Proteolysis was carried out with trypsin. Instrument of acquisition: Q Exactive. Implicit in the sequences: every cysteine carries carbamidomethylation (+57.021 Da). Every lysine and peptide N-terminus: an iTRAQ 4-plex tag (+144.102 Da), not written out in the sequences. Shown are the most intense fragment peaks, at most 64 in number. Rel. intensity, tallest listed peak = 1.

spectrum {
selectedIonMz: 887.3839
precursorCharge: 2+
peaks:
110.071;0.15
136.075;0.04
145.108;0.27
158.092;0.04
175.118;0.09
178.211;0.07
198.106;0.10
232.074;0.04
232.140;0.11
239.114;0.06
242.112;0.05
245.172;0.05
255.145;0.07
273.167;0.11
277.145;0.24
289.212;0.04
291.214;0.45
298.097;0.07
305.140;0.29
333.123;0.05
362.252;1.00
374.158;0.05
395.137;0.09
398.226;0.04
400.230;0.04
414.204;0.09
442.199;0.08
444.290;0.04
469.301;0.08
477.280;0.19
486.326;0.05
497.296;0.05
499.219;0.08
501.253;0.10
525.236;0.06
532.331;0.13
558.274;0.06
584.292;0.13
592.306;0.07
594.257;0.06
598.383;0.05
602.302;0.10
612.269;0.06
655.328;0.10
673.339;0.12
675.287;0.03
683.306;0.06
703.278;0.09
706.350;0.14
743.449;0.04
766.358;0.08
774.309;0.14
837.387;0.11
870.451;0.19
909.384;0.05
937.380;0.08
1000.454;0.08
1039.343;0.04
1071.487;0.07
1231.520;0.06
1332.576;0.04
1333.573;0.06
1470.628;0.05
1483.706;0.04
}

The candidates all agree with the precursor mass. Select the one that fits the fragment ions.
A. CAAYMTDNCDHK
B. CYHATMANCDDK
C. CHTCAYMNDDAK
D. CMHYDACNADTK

CHTCAYMNDDAK, candidate C. Per candidate, the matched b and y ions number 2 for A, 3 for B, 15 for C and 2 for D.

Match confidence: secure, 99%
Peaks accounted for: 110.071 [immonium H], 136.075 [immonium Y], 145.108 [tag ion], 232.074 [internal-CA], 239.114 [internal-HT], 277.145 [a1], 291.214 [y1], 305.140 [b1], 333.123 [internal-TCA], 362.252 [y2], 395.137 [internal-CAY], 414.204 [a2], 442.199 [b2], 477.280 [y3], 525.236 [b3-H2O], 592.306 [y4], 675.287 [a4], 703.278 [b4], 706.350 [y5], 774.309 [b5], 837.387 [y6], 909.384 [a6], 937.380 [b6], 1000.454 [y7], 1071.487 [y8], 1231.520 [y9], 1332.576 [y10], 1333.573 [y10 M+1]